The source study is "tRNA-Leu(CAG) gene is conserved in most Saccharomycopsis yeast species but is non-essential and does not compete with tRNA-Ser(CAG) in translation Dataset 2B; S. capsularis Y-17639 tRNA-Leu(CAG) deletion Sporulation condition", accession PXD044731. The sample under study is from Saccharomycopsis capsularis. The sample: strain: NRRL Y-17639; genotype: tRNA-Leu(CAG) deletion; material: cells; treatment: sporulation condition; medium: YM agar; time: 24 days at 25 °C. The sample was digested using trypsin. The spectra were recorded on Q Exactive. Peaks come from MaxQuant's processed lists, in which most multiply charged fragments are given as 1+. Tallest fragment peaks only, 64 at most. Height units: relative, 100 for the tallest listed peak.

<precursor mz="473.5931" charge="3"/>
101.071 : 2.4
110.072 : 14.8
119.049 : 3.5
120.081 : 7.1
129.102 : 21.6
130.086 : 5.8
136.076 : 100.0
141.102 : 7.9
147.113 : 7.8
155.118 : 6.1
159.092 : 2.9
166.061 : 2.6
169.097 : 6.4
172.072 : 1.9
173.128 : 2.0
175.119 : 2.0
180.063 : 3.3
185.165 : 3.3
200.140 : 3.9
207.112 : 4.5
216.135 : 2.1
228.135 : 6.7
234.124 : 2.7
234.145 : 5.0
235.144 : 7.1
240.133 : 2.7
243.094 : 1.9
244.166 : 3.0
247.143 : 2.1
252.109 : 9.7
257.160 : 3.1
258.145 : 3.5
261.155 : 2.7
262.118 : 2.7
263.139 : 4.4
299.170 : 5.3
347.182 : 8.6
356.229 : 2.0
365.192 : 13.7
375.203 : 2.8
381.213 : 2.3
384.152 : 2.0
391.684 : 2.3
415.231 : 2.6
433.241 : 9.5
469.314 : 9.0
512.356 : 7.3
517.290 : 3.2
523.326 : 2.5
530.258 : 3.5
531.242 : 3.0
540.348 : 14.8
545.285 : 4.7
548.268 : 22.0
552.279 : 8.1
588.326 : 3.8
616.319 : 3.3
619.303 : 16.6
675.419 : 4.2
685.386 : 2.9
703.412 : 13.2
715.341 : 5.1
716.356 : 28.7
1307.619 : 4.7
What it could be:
1. KLNIAYPAN[Deamidated]GTQK, probability 99%
PTMs: deamidation on N9 | Precursor mass error: +0.7 ppm | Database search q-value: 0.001 | From protein: 40S ribosomal protein S6 (DASC09_037600, A0AAV5QPE7) | Protein positions: 2-14 | Stretches of unproven order: K1-N3, G10-Q12
Ions assigned: 101.071 -> imm. Q; 129.102 -> y1-H2O+; 130.086 -> y1-NH3+; 136.076 -> imm. Y; 141.102 -> int(PA-CO); 147.113 -> y1+; 169.097 -> int(PA); 200.140 -> int(LN-CO); 228.135 -> int(LN); 257.160 -> y2-H2O+; 258.145 -> y2-NH3+; 299.170 -> int(NIA); 356.229 -> b3+; 415.231 -> y4-H2O+; 433.241 -> y4+; 469.314 -> b4+; 512.356 -> a5+; 523.326 -> b5-NH3+; 530.258 -> y5-H2O+; 531.242 -> y5-NH3+; 540.348 -> b5+; 548.268 -> y5+; 619.303 -> y6+; 675.419 -> a6+; 703.412 -> b6+; 716.356 -> y7+